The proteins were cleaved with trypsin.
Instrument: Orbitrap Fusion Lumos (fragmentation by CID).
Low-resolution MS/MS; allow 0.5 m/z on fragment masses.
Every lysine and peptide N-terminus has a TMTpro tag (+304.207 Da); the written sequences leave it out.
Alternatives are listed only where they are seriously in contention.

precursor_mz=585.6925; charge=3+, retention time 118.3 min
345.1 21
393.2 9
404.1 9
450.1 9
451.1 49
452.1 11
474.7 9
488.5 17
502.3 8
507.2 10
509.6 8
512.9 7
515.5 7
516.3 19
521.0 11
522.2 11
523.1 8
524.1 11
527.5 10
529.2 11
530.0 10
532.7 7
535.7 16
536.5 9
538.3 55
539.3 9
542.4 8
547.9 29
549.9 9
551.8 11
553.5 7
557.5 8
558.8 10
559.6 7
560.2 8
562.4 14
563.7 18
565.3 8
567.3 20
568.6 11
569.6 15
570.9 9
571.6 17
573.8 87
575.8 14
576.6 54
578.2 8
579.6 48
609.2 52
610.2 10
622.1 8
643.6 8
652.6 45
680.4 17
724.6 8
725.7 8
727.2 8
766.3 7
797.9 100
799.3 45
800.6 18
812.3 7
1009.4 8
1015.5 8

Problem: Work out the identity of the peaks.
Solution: 451.1 y1 | 538.3 y2 | 609.2 y3 | 680.4 y4 | 345.1 b3^2 | 573.8 b8^2 | 652.6 b10^2 | 579.6 parent-18^3 | 452.1 y1 M+1 | 539.3 y2 M+1 | 610.2 y3 M+1

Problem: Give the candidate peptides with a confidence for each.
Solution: RLDLSSVAASK 99%

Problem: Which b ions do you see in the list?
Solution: b3, b8 and b10.

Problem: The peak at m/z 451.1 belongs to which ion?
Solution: The ion at m/z 451.1 is y1, corresponding to the last residue (K), charge 1+.